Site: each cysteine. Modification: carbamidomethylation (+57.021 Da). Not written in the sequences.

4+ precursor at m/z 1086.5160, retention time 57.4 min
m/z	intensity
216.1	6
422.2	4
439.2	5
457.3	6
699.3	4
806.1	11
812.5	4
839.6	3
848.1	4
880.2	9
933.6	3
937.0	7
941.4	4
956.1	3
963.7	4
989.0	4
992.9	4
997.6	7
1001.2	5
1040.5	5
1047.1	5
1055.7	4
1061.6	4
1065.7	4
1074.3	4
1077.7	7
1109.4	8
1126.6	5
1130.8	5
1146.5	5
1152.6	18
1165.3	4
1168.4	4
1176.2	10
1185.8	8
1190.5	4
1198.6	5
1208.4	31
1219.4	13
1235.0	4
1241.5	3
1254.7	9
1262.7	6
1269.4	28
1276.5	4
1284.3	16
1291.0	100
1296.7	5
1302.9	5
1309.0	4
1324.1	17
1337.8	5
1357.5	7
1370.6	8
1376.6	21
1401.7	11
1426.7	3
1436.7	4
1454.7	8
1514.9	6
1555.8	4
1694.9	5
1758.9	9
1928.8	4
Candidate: SQGTTPDTTPARTPTEEGTPTSEQNPFLFQEGKLFEM(ox)TR
Certainty: near certain, 99%
Elemental formula: C186H288N50O68S
Calculated mass: 4342.0336 Da
Precursor mass error: +0.3 ppm
Marked peaks: {"y20++": 1208.4, "y30+++": 1152.6, "y35+++": 1324.1, "b25-H2O++": 1284.3, "y11+": 1401.7, "y20+++": 806.1, "y10+": 1254.7, "y14++": 880.2, "y14+": 1758.9, "y8+": 997.6, "y15++": 937.0, "b5-H2O+": 457.3, "y12+": 1514.9, "b2+": 216.1, "y9+": 1126.6, "y16++": 1001.2, "b13-H2O+": 1296.7, "b11-NH3+": 1040.5, "y5+": 699.3, "y17++": 1065.7, "b19+": 1928.8, "y6+": 812.5, "b19-H2O++": 956.1}

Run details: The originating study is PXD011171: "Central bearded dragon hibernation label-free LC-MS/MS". Organism(s): Pogona vitticeps. Protease for the digest: trypsin. MS instrument: Orbitrap Fusion Lumos. Fragment m/z values are accurate only to about 0.5.